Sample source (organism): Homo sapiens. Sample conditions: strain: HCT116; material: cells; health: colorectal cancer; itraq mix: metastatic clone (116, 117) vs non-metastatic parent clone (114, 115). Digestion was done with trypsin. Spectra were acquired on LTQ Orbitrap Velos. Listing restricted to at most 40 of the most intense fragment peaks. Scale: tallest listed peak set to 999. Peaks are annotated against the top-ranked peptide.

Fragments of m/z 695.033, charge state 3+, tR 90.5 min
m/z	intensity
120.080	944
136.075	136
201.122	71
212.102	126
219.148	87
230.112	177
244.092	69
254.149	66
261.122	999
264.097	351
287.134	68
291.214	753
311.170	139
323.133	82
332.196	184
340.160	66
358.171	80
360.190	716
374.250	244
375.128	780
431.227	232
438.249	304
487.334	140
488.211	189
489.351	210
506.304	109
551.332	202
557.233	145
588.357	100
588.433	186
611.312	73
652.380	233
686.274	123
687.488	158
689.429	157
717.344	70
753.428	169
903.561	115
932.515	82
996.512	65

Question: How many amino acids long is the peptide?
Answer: Residue count: 18.

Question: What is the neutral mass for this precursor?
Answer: 2082.077 Da, the result of (m/z minus 1.00728) times 3.

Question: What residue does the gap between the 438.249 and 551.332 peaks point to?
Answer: Between the peaks lies a gap of 113.083, matching leucine or isoleucine (L/I), for which the residue mass is 113.084.

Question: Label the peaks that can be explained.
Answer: 291.21 = y1, 438.25 = y2, 551.33 = y3, 652.38 = y4, 753.43 = y5, 996.51 = y7, 261.12 = b2, 360.19 = b3, 431.23 = b4, 374.25 = y2-CH4SO, 487.33 = y3-CH4SO, 689.43 = y5-CH4SO, 932.52 = y7-CH4SO, 332.20 = a3, 201.12 = internal TV, 212.10 = internal TQ-H2O, 230.11 = internal TQ, 244.09 = internal DQ, 287.13 = internal TQG, 358.17 = internal ATQG, 120.08 = imm F

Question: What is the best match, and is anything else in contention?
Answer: [Acetyl]-AFVATQGATVVDQTTLM[Oxidation]K[iTRAQ4plex] [0.99]